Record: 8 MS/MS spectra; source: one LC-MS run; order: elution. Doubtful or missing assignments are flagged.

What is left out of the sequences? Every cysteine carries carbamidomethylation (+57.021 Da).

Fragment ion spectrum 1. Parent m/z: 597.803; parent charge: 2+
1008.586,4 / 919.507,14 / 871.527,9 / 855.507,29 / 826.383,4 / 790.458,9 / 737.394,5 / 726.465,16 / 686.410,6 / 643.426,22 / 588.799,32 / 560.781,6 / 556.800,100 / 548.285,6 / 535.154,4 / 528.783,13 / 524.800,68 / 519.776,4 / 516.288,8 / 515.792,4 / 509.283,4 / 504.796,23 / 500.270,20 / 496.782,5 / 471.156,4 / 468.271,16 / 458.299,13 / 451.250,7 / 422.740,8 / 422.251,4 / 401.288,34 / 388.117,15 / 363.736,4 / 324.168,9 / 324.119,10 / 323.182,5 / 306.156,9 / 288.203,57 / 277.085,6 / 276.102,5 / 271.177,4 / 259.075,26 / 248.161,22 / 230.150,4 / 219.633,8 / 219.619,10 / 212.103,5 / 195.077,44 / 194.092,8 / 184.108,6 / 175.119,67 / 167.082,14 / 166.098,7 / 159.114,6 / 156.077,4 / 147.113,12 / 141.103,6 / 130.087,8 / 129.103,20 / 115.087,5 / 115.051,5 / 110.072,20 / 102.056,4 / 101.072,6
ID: QM[Oxidation]EM[Oxidation]K[GG]ILR (confident)
Modifications: oxidation on M2, oxidation on M4 and a diglycine remnant of ubiquitin on K5; Theoretical neutral mass: 1193.5897 Da
Peak labels: 101.072 a1, 102.056 immonium E, 175.119 y1, 212.103 b2-CH4SO, 259.075 b2-NH3, 271.177 y2-NH3, 276.102 b2, 288.203 y2, 388.117 b3-NH3, 401.288 y3, 451.250 y6-H2O^2, 535.154 b4-NH3, 588.799 parent-H2O^2, 643.426 y4, 726.465 y5-CH4SO, 790.458 y5, 855.507 y6-CH4SO, 919.507 y6

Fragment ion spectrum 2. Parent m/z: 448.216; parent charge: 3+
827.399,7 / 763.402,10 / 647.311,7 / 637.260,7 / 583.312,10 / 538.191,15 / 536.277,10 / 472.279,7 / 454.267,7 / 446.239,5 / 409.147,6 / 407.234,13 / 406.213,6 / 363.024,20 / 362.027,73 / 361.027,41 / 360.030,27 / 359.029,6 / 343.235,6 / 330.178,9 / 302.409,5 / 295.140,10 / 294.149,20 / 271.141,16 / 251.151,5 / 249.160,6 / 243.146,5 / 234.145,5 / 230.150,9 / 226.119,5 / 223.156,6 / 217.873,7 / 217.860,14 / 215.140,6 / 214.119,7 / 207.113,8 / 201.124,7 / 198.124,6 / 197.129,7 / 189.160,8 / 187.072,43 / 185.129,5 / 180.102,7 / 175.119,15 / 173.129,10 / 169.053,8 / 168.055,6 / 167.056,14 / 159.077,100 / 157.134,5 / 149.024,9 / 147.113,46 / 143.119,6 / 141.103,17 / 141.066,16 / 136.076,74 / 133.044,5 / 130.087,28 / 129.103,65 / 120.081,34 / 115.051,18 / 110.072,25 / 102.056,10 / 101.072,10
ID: DASK[GG]YQELM[Oxidation]K (confident)
Modifications: a diglycine remnant of ubiquitin on K4 and oxidation on M9; Theoretical neutral mass: 1341.6235 Da
Peak labels: 101.072 immonium Q, 102.056 immonium E, 129.103 y1-H2O, 130.087 y1-NH3, 136.076 immonium Y, 147.113 y1, 159.077 a2, 187.072 b2, 230.150 y2-CH4SO, 294.149 y2, 343.235 y3-CH4SO, 407.234 y3, 472.279 y4-CH4SO, 536.277 y4, 647.311 y5-NH3, 763.402 y6-CH4SO, 827.399 y6

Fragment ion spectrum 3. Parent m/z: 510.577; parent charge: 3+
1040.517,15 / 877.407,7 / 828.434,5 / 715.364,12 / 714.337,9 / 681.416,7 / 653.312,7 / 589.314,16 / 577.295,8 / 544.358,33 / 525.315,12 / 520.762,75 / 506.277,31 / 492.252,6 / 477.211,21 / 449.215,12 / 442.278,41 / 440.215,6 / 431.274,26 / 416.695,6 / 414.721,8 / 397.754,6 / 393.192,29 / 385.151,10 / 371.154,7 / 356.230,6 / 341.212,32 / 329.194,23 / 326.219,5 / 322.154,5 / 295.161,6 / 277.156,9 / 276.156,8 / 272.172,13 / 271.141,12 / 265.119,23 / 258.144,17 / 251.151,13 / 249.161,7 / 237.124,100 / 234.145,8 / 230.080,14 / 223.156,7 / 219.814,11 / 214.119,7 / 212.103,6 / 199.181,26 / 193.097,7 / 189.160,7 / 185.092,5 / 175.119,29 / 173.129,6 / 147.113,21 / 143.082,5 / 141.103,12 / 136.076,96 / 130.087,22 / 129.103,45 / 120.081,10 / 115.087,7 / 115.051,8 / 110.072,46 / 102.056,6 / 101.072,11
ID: LK[GG]DENYM[Oxidation]IAM[Oxidation]R (confident)
Modifications: a diglycine remnant of ubiquitin on K2, oxidation on M7 and oxidation on M10; Theoretical neutral mass: 1528.7014 Da
Peak labels: 102.056 immonium E, 136.076 immonium Y, 175.119 y1, 322.154 y2, 329.194 y3-CH4SO, 356.230 b2, 393.192 y3, 442.278 y4-CH4SO, 506.277 y4, 589.314 y5-CH4SO, 653.312 y5, 714.337 b5, 877.407 b6

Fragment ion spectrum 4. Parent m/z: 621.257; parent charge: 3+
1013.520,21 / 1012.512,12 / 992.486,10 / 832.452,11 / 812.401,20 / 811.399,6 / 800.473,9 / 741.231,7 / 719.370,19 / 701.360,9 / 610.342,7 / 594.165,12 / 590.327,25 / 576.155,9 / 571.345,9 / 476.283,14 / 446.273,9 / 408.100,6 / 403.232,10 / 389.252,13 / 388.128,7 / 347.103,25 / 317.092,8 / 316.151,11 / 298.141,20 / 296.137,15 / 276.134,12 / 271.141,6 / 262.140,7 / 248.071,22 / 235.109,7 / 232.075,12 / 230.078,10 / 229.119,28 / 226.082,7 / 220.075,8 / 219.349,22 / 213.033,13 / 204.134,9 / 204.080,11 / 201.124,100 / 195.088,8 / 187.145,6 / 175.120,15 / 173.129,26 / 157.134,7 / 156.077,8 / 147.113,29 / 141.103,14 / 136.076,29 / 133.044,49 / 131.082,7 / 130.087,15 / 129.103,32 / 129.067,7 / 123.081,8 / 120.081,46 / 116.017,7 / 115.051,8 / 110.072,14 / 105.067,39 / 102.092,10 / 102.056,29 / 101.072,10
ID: SCCADFECLENSK[GG]K (confident)
Modifications: a diglycine remnant of ubiquitin on K13; Theoretical neutral mass: 1860.7441 Da
Peak labels: 102.056 immonium E, 120.081 immonium F, 129.103 y1-H2O, 130.087 y1-NH3, 133.044 immonium C(cam), 147.113 y1, 220.075 a2, 248.071 b2, 347.103 int. CAD, 389.252 y2, 408.100 b3, 476.283 y3, 576.155 b5-H2O, 590.327 y4, 594.165 b5, 701.360 y5-H2O, 719.370 y5, 741.231 b6, 832.452 y6, 992.486 y7

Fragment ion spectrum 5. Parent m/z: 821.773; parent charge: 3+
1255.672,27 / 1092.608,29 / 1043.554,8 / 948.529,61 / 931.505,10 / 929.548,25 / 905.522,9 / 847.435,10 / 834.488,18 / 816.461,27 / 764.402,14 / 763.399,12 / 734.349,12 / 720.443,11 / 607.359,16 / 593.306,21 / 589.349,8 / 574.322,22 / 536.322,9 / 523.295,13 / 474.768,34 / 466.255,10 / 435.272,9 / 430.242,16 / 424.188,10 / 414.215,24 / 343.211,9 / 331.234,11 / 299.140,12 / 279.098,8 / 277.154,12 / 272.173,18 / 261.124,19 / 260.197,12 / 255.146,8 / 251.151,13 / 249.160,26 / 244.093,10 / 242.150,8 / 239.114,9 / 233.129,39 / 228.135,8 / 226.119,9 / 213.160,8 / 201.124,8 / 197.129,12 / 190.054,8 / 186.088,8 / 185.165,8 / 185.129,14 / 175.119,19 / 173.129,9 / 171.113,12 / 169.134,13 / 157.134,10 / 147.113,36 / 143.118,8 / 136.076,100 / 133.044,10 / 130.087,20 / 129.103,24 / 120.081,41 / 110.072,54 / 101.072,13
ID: IALHTALNNPYYYLK[GG]NEALK (confident)
Modifications: a diglycine remnant of ubiquitin on K15; Theoretical neutral mass: 2462.2958 Da
Peak labels: 110.072 immonium H, 129.103 y1-H2O, 130.087 y1-NH3, 136.076 immonium Y, 147.113 y1, 157.134 a2, 185.129 b2, 228.135 int. LN, 233.129 int. PY-CO, 239.114 int. HT, 244.093 int. NE, 249.160 int. YL-CO, 251.151 int. LH, 260.197 y2, 261.124 int. PY, 277.154 int. YL, 331.234 y3, 424.188 int. PYY, 435.272 b4, 466.255 b9-NH3^2, 474.768 b9^2, 523.295 b10^2, 536.322 b5, 574.322 y5, 589.349 b6-H2O, 607.359 b6, 720.443 b7, 816.461 y6, 834.488 b8, 929.548 y7, 931.505 b9-NH3, 948.529 b9, 1092.608 y8, 1255.672 y9
Likely also present: LGVGAATHVVIYDASDQGLYSAPR (3+, m/z 820.75): 171.113 b2, 175.119 y1, 272.173 y2, 343.211 y3, 430.242 y4, 593.306 y5, 905.522 b10

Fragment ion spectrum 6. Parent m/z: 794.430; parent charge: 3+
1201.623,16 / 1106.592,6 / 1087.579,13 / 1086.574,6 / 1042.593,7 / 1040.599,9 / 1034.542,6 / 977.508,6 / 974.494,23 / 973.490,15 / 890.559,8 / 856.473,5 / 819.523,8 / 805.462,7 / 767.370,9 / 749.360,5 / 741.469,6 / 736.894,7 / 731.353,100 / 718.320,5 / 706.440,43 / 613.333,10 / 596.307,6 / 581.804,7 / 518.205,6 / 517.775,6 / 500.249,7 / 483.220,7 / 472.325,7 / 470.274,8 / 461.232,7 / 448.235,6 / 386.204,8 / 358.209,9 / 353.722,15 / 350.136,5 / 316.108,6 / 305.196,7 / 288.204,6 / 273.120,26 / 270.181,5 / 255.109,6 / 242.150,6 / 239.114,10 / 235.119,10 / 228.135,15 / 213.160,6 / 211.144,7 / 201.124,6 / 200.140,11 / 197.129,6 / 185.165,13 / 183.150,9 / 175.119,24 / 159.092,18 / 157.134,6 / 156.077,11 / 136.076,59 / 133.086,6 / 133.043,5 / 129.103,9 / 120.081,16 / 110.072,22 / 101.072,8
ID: K[GG]VQHQDALQISDVVM[Oxidation]ASLLR (fairly confident)
Modifications: a diglycine remnant of ubiquitin on K1 and oxidation on M15; Theoretical neutral mass: 2380.2533 Da
Peak labels: 101.072 immonium Q, 110.072 immonium H, 175.119 y1, 288.204 y2, 461.232 b7^2, 470.274 b3, 517.775 b8^2, 581.804 b9^2, 741.469 y7-CH4SO, 805.462 y7, 1034.542 b8, 1042.593 y10-CH4SO, 1106.592 y10

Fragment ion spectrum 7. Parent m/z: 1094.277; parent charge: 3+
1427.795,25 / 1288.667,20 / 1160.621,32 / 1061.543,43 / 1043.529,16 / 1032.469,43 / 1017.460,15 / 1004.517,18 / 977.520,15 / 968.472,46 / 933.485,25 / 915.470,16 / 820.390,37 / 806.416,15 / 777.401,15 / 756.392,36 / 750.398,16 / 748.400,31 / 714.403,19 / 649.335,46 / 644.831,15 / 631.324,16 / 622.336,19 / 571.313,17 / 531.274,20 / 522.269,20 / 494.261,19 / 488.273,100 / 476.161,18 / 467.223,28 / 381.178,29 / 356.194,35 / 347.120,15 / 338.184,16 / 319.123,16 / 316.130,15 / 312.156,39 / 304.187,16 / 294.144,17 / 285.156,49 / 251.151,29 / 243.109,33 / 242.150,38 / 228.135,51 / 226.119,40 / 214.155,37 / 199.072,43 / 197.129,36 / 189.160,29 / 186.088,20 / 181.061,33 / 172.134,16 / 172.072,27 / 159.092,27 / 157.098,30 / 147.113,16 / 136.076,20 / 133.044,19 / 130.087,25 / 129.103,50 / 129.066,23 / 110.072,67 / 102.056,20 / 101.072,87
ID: LHQGELQLLAGGVLQAPQPVLVKECELVK[GG] (tentative)
Peak labels: 101.072 immonium Q, 102.056 immonium E, 110.072 immonium H, 133.044 immonium C(cam), 251.151 b2, 714.403 y11^2, 806.416 b7, 1427.795 y11

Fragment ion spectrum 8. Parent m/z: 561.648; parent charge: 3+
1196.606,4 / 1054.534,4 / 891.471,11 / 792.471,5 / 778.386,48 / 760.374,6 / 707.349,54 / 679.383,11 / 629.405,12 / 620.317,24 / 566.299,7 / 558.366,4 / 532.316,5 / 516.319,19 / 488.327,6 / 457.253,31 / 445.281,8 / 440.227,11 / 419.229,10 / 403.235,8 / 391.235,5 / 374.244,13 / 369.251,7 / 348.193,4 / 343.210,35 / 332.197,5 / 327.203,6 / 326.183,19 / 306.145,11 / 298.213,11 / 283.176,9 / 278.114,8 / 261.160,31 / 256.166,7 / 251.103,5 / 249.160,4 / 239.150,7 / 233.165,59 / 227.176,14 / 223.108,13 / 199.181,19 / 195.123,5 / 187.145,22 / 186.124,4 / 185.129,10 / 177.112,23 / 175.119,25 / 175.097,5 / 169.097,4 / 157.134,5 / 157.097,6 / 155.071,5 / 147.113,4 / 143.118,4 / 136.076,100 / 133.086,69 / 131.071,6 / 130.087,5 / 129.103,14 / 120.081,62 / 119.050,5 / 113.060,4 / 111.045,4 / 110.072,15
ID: FILIAAYLASYNPAR (confident)
Modifications: none; Theoretical neutral mass: 1681.9192 Da
Peak labels: 120.081 immonium F, 136.076 immonium Y, 157.134 int. IA-CO, 169.097 int. PA, 175.119 y1, 185.129 int. IA, 199.181 int. IL-CO, 223.108 int. SY-CO, 227.176 int. IL, 233.165 a2, 251.103 int. SY, 256.166 int. IAA, 261.160 b2, 278.114 int. YN, 298.213 int. LIA, 306.145 int. AAY, 326.183 y3-NH3, 343.210 y3, 348.193 int. AYL, 369.251 int. LIAA, 374.244 b3, 419.229 int. IAAY, 440.227 y4-NH3, 457.253 y4, 558.366 b5, 620.317 y5, 629.405 b6, 707.349 y6, 760.374 y7-H2O, 778.386 y7, 792.471 b7, 891.471 y8, 1054.534 y9, 1196.606 y11

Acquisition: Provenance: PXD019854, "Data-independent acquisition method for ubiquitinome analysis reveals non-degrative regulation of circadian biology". The specimen is from Homo sapiens. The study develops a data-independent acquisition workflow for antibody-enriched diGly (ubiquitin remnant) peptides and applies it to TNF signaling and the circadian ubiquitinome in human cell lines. Sample details: strain: U2OS; material: cells; treatment: MG132 (proteasome inhibitor); dose: 10 µM; time: 4 h; medium: DMEM with 10% fetal bovine serum; extract: diGly (K-ε-GG) antibody enrichment; fraction: pool P1. Proteolysis: trypsin. Fragment spectra were generated by HCD and measured on Q Exactive.